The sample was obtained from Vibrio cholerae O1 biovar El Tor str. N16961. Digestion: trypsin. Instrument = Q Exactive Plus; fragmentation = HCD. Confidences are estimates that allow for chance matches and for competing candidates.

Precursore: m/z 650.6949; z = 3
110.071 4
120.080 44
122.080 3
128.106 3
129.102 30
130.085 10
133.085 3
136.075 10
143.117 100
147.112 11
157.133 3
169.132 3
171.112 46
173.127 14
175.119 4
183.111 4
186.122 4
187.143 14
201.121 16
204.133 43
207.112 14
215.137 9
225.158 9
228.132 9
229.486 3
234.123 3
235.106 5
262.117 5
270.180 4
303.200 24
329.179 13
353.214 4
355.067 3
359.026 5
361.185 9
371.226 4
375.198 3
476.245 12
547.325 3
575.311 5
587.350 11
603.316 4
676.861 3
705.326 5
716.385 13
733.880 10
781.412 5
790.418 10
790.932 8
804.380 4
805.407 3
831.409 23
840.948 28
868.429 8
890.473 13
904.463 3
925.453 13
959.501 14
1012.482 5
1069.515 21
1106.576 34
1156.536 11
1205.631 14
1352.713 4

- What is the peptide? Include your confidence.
  GLVTLNFVFKDEGQVVGK
Confidence: 0.99
Close rivals: none

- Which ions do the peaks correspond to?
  [(147.112, "y1 +K"), (204.133, "y2 +G"), (303.200, "y3 +V"), (587.350, "y6 +GQV"), (716.385, "y7 +E"), (831.409, "y8 +D"), (959.501, "y9 +K"), (1106.576, "y10 +F"), (1205.631, "y11 +V"), (603.316, "y11++"), (1352.713, "y12 +F"), (676.861, "y12++"), (733.880, "y13++ +N"), (790.418, "y14++ +L"), (840.948, "y15++ +T"), (890.473, "y16++ +V"), (171.112, "b2 +GL"), (270.180, "b3 +V"), (371.226, "b4 +T"), (129.102, "y1-H2O"), (130.085, "y1-NH3"), (186.122, "y2-H2O"), (781.412, "y14-H2O++"), (353.214, "b4-H2O"), (143.117, "a2"), (173.127, "int VT-CO"), (183.111, "int VT-H2O"), (187.143, "int TL-CO"), (201.121, "int VT"), (215.137, "int TL"), (228.132, "int LN"), (234.123, "int NF-CO"), (262.117, "int NF"), (329.179, "int TLN"), (361.185, "int NFV"), (375.198, "int LNF"), (476.245, "int TLNF"), (120.080, "imm. F")]

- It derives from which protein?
  DUF3581 domain-containing protein (VC_1201, Q9KSQ5), residues 184 to 201.

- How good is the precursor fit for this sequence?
  Error +0.3 ppm vs. calculated m/z 650.6947.

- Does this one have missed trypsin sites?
  Cleavage did not occur after K10; the total is 1.

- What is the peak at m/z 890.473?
  m/z 890.473 is due to y16++, that is, the last 16 residues (VTLNFVFKDEGQVVGK), charge 2+.